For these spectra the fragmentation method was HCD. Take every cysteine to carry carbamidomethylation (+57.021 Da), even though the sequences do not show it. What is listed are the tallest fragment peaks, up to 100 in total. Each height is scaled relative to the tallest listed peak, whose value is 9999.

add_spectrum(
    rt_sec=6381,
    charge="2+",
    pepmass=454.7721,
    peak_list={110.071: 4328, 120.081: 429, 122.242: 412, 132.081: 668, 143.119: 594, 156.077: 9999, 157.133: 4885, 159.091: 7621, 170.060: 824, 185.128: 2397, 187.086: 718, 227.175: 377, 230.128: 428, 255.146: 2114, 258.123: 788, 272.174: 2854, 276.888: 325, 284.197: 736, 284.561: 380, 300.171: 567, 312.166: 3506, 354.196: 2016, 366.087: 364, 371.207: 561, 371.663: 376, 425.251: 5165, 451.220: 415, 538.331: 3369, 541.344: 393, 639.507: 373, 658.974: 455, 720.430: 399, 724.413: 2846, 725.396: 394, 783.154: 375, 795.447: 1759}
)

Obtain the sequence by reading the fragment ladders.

For the precursor at m/z 454.7721 in charge state 2+, the neutral mass is 907.530 Da.

y ions in order from the C-terminus, measured from water plus a proton (19.018):
y1 156.077: +137.059 = H
y2 255.146: +99.069 = V
y3 312.166: +57.020 = G
y4 425.251: +113.085 = L/I
y5 538.331: +113.080 = L/I
y6 724.413: +186.082 = W
y7 795.447: +71.034 = A
Step from the final y ion to the whole peptide (MH+): 113.09 = L/I

b ladder as read from the N-terminus, with a proton (1.007) as the base:
b2 185.128: +184.121 = possibly A + L/I
b3 371.207: +186.079 = W

The peptide that matches is IAWILGVH, with a calculated mass of 907.528 Da. Telling L from I takes more than these masses.

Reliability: 0.99
Peak assignments: 156.077 = y1 +H | 255.146 = y2 +V | 312.166 = y3 +G | 425.251 = y4 +L | 538.331 = y5 +I | 724.413 = y6 +W | 795.447 = y7 +A | 185.128 = b2 +IA | 371.207 = b3 +W | 157.133 = a2 | 227.175 = internal-IL | 230.128 = internal-AW-CO | 258.123 = internal-AW | 272.174 = internal-WI-CO | 284.197 = internal-ILG | 300.171 = internal-WI | 110.071 = immonium H | 159.091 = immonium W